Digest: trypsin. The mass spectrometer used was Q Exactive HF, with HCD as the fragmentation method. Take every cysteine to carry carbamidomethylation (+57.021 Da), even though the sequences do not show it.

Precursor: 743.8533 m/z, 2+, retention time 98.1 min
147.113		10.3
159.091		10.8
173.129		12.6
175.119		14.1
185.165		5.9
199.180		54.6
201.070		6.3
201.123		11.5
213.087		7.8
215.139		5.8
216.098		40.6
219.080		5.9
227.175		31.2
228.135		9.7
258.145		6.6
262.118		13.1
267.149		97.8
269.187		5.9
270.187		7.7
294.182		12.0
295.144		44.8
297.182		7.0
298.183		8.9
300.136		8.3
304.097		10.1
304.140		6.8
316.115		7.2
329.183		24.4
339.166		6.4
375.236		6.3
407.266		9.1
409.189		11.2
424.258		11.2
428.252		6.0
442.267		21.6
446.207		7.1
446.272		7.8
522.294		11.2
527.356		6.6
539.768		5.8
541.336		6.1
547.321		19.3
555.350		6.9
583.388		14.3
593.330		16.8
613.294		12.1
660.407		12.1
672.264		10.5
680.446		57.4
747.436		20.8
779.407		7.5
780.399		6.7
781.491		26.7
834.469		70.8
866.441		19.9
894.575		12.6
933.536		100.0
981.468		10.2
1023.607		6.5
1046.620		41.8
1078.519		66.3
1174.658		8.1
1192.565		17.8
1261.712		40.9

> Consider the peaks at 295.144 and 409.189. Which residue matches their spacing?
The residue mass of asparagine (N) is 114.043, which matches the gap of 114.045.

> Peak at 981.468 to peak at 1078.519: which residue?
The peaks are 97.051 apart, matching proline (P) with residue mass 97.053.

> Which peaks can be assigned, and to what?
y1 147.113
y2 294.182
y3 407.266
y4 522.294
y5 593.330
y6 779.407
y7 866.441
y8 981.468
y9 1078.519
y9++ 539.768
y10 1192.565
b2 295.144
b3 409.189
a2 267.149
internal PDSWAD 672.264
imm(W) 159.091

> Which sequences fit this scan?
FFNPDSWADLFK
P(correct): 99%
Competing matches: nothing close
Probably mixed in: MSVQPTVSLGGFEITPPVVLR [z=3] - y1 175.119, b2 219.080, b4 446.207, y6 680.446, y7 781.491, y8 894.575